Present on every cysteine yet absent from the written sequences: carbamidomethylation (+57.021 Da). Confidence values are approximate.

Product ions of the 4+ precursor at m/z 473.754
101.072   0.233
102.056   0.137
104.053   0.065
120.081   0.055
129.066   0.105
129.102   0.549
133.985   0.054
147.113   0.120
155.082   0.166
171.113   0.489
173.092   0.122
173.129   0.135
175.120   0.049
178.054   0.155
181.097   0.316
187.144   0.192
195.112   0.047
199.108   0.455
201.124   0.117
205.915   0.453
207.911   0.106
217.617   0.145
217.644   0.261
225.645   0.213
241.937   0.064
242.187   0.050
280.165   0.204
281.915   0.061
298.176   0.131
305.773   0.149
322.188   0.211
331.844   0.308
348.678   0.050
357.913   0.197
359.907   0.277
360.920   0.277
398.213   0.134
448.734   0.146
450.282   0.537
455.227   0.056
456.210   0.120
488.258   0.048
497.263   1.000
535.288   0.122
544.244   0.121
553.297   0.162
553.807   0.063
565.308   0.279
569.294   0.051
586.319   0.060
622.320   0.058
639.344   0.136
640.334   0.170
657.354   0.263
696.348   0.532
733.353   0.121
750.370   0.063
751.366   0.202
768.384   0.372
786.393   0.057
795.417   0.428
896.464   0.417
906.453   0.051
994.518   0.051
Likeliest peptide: EALKESQLPTVMDFRK (prob. 99%)
Modified residues: none; Molecular formula: C83H138N22O26S; Calculated mass: 1890.9873 Da; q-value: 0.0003; Organism: Homo sapiens; Neutral mass: 1890.987 Da
Fragment ions:
101.072   0.233 <Imm-Q>
102.056   0.137 <a1>
104.053   0.065 <Imm-M>
120.081   0.055 <Imm-F>
129.066   0.105 <unassigned>
129.102   0.549 <y1-H2O>
133.985   0.054 <unassigned>
147.113   0.120 <y1>
155.082   0.166 <unassigned>
171.113   0.489 <int. PT-CO>
173.092   0.122 <a2>
173.129   0.135 <int. TV-CO>
175.120   0.049 <unassigned>
178.054   0.155 <unassigned>
181.097   0.316 <int. PT-H2O>
187.144   0.192 <unassigned>
195.112   0.047 <unassigned>
199.108   0.455 <int. PT>
201.124   0.117 <int. TV>
205.915   0.453 <unassigned>
207.911   0.106 <unassigned>
217.617   0.145 <unassigned>
217.644   0.261 <unassigned>
225.645   0.213 <y3++>
241.937   0.064 <unassigned>
242.187   0.050 <int. LK>
280.165   0.204 <int. PTV-H2O>
281.915   0.061 <unassigned>
298.176   0.131 <int. PTV>
305.773   0.149 <unassigned>
322.188   0.211 <unassigned>
331.844   0.308 <y8+++>
348.678   0.050 <y5++>
357.913   0.197 <unassigned>
359.907   0.277 <unassigned>
360.920   0.277 <unassigned>
398.213   0.134 <y6++>
448.734   0.146 <y7++>
450.282   0.537 <y3>
455.227   0.056 <unassigned>
456.210   0.120 <unassigned>
488.258   0.048 <y8-H2O++>
497.263   1.000 <y8++>
535.288   0.122 <unassigned>
544.244   0.121 <int. PTVMD>
553.297   0.162 <b5-H2O>
553.807   0.063 <y9++>
565.308   0.279 <y4>
569.294   0.051 <unassigned>
586.319   0.060 <unassigned>
622.320   0.058 <unassigned>
639.344   0.136 <unassigned>
640.334   0.170 <b6-H2O>
657.354   0.263 <unassigned>
696.348   0.532 <y5>
733.353   0.121 <unassigned>
750.370   0.063 <unassigned>
751.366   0.202 <unassigned>
768.384   0.372 <b7-H2O>
786.393   0.057 <b7>
795.417   0.428 <y6>
896.464   0.417 <y7>
906.453   0.051 <unassigned>
994.518   0.051 <unassigned>

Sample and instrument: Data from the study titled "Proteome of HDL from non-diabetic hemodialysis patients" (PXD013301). Source species: Homo sapiens. Sample conditions: material: HDL from plasma; clinical group: healthy control (potential kidney donor). enzyme=trypsin. Acquisition was done on Q Exactive.